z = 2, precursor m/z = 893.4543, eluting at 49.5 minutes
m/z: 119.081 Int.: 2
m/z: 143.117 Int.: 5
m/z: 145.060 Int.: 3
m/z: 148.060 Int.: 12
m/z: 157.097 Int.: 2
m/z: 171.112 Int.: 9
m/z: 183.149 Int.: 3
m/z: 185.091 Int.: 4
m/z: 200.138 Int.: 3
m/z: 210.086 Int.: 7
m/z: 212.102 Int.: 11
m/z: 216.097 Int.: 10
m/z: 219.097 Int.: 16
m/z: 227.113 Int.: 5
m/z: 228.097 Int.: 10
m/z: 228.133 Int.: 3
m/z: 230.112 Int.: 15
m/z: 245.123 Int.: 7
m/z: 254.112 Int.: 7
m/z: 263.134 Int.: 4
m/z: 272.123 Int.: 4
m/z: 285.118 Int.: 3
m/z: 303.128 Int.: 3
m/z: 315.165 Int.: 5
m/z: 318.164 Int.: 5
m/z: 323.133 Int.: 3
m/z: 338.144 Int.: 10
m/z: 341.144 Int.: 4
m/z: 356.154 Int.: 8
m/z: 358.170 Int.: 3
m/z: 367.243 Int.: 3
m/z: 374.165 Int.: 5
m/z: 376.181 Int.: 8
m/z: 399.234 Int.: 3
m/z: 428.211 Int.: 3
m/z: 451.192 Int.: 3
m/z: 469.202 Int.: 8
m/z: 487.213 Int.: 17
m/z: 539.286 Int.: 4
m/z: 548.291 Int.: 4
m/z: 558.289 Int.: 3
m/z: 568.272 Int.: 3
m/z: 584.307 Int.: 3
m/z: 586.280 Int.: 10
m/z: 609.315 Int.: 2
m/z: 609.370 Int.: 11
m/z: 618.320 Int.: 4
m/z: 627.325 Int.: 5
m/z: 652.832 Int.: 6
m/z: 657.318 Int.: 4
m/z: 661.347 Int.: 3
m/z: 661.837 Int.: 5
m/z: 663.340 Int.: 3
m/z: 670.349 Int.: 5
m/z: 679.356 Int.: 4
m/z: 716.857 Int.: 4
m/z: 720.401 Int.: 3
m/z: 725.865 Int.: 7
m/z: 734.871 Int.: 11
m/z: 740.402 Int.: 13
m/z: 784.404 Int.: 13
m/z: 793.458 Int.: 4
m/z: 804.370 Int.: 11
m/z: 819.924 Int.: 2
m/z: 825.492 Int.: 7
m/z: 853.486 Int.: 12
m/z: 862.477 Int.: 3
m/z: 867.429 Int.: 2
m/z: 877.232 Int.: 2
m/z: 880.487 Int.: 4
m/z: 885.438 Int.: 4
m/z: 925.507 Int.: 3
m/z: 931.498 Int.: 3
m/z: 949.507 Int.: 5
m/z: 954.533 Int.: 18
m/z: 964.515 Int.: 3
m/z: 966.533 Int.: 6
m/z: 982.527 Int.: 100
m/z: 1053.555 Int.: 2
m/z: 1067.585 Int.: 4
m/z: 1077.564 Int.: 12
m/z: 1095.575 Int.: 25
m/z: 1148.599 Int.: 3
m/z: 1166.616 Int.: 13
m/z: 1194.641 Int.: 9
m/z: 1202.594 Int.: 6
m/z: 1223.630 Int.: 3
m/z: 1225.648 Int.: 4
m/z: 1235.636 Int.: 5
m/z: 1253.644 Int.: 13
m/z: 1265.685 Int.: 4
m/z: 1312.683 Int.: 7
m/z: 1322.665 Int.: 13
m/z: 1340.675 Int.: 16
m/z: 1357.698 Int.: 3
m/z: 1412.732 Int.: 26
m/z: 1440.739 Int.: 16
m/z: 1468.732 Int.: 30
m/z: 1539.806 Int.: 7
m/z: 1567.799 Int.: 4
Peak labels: internal VA-CO 143.117; b(2) 145.060; y(1) 148.060; internal PS-CO 157.097; internal VA 171.112; internal PS 185.091; internal QV-CO 200.138; internal TQ-H2O 212.102; internal SQ 216.097; y(2) 219.097; b(3)-H2O 228.097; internal QV 228.133; internal TQ 230.112; internal PSS-H2O 254.112; internal PSS 272.123; internal SSQ-H2O 285.118; internal SSQ 303.128; internal SQV 315.165; y(3) 318.164; b(4)-H2O 356.154; internal PIR 367.243; b(4) 374.165; internal RIE 399.234; y(4)-H2O 428.211; internal PSSSQ 487.213; b(6) 584.307; internal PSSSQV 586.280; internal PIRIE 609.370; b(12)-H2O 2+ 618.320; b(12) 2+ 627.325; b(13)-H2O 2+ 661.837; b(14)-H2O 2+ 725.865; b(14) 2+ 734.871; b(7) 740.402; b(15) 2+ 784.404; y(8) 804.370; b(16) 2+ 819.924; a(8) 825.492; b(8) 853.486; a(9) 954.533; b(9)-H2O 964.515; b(9) 982.527; b(11)-H2O 1148.599; b(11) 1166.616; y(11) 1202.594; a(12) 1225.648; b(12)-H2O 1235.636; b(12) 1253.644; a(13) 1312.683; b(13)-H2O 1322.665; b(13) 1340.675; y(13) 1412.732; a(14) 1440.739; b(14) 1468.732; a(15) 1539.806; b(15) 1567.799
Leading candidate: GSTQPIRIEPSSSQVAE - 99%
Formula: C74H124N22O29 | Precursor error: +2.0 ppm | Bonds covered: 12 of 16 | Protein's organism: Homo sapiens | Observed mass: 1784.894 Da | Residues whose order the peaks leave open: G1-S2, T3-Q4, P5-I6, P10-S11

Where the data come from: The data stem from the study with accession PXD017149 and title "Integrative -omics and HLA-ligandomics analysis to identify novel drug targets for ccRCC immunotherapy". Species of origin: Homo sapiens. Recorded for this sample: material: tumor tissue; clinical group: clear cell renal cell carcinoma; extract: HLA class II peptides (Tü39 and L243 immunoprecipitation). Enzyme: none (no digestion step). Tandem mass spectra were obtained on LTQ Orbitrap by means of HCD fragmentation.